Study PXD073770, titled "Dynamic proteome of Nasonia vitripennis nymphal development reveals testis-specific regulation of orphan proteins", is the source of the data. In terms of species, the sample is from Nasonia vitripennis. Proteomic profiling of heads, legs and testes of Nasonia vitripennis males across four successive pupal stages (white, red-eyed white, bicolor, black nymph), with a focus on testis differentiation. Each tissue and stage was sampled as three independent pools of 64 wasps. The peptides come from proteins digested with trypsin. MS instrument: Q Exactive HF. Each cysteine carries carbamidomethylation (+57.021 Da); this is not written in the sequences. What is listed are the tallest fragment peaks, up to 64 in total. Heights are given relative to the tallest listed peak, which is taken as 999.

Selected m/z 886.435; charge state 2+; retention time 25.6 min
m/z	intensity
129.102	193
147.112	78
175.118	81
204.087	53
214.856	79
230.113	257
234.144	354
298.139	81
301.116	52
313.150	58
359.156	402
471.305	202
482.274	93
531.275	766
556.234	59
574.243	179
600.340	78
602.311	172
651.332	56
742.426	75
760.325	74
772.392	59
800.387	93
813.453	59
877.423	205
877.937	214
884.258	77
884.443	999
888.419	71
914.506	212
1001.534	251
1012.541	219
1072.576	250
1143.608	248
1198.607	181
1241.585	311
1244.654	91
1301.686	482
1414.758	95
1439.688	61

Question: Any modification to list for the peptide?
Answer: No modification to report.

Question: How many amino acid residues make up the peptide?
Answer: Length: 17 residues.

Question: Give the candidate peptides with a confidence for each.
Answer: ATTGQDWKPNAAPAESK
Assignment confidence: confident

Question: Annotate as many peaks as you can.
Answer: y1 = 147.112, y2 = 234.144, y5 = 531.275, y6 = 602.311, y9 = 884.443, y10 = 1012.541, y11 = 1198.607, y15^2+ = 800.387, b6 = 574.243, b7 = 760.325, b8 = 888.419, b12 = 1241.585, y1-H2O = 129.102, b4-H2O = 313.150, b6-H2O = 556.234, precursor-H2O^2+ = 877.423, int. PAE = 298.139, int. GQD = 301.116
Likely also present: TQEIGTAASTAAAEPAKR (2+), giving y1 = 175.118, b2 = 230.113, b3 = 359.156, y4 = 471.305, y5 = 600.340, y8 = 813.453, y9 = 914.506, y10 = 1001.534, y11 = 1072.576, y12 = 1143.608, y13 = 1244.654, y15 = 1414.758